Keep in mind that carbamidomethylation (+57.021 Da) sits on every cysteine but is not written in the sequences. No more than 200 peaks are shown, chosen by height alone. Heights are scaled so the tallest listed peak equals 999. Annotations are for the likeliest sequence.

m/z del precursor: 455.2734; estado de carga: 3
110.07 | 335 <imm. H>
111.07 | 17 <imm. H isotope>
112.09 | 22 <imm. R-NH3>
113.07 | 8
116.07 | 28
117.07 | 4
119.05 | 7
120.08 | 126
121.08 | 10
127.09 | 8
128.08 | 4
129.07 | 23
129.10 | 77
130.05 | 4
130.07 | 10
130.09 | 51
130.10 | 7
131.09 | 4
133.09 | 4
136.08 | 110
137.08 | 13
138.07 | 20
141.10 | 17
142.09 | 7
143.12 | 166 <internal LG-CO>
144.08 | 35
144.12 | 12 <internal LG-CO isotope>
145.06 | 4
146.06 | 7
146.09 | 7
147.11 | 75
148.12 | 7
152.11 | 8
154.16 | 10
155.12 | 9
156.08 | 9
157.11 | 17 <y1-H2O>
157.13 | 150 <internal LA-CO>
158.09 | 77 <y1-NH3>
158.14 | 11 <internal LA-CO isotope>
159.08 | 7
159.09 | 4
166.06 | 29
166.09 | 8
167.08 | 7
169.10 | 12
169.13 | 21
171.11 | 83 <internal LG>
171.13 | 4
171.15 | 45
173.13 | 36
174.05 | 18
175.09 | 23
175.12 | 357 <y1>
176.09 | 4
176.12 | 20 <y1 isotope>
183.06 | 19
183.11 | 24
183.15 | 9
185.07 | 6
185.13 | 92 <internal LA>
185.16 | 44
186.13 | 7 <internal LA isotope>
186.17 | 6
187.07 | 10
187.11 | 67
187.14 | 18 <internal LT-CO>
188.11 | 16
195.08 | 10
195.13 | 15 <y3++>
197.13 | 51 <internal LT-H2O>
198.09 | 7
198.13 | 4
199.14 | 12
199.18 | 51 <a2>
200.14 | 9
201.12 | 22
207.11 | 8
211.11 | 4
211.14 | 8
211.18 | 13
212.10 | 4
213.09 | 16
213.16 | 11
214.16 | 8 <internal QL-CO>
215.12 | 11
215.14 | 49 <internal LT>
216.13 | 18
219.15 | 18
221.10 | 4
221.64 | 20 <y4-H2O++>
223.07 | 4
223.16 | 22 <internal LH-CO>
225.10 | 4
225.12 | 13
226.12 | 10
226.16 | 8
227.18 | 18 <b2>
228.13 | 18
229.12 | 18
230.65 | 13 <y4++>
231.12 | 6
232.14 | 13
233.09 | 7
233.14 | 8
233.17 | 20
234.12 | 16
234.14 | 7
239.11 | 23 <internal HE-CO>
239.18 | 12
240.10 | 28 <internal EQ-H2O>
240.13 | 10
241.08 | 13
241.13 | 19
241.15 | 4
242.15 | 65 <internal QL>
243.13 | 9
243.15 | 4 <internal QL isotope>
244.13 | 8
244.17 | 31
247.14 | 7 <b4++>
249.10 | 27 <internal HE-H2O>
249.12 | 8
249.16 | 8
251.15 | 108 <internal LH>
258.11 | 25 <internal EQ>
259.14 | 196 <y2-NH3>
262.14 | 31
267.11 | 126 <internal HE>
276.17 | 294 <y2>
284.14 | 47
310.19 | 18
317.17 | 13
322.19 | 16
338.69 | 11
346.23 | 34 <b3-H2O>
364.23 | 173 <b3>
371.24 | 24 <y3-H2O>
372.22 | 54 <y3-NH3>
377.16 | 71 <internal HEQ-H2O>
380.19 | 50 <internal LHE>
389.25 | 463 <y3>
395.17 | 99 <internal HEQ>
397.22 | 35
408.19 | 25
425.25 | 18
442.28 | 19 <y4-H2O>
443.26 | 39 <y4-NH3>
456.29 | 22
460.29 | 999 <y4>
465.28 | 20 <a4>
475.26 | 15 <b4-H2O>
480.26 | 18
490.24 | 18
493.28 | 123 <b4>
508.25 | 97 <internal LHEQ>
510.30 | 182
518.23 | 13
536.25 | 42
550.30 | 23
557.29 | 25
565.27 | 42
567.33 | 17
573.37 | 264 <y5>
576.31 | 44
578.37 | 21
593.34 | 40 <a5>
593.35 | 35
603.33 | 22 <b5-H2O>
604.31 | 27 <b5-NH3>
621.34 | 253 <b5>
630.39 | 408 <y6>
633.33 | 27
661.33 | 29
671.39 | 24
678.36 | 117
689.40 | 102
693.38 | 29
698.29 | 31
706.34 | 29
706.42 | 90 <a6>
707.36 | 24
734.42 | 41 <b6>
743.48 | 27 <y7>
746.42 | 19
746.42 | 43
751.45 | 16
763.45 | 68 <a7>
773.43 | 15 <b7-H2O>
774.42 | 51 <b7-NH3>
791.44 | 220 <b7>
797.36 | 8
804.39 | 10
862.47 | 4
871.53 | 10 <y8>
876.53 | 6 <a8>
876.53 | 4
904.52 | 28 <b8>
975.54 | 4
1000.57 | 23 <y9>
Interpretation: LLHEQLGLALTR, 0.99
Molecular formula: C61H106N18O17; Calculated monoisotopic mass: 1362.7983 Da; Explained intensity: 69%; Cleavages seen: 10 of 11; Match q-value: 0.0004; From protein: Probable Ufm1-specific protease 2 (SFRICE_002349, A0A2H1X1V6); Residues: 608-619; Taxon: Spodoptera frugiperda; Observed mass: 1362.798 Da; Residues whose order the peaks leave open: none

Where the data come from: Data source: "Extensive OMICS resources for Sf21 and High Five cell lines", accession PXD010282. Organisms in this study: Spodoptera frugiperda and Trichoplusia ni. Conditions of this sample: strain: Sf21; material: cells; extract: tryptic peptides, high pH reversed-phase prefractionated; method: MaxQuant Andromeda peak list, HCD FTMS. Proteins were proteolysed with trypsin. Fragment m/z values are singly charged equivalents where a charge could be assigned, and as recorded otherwise.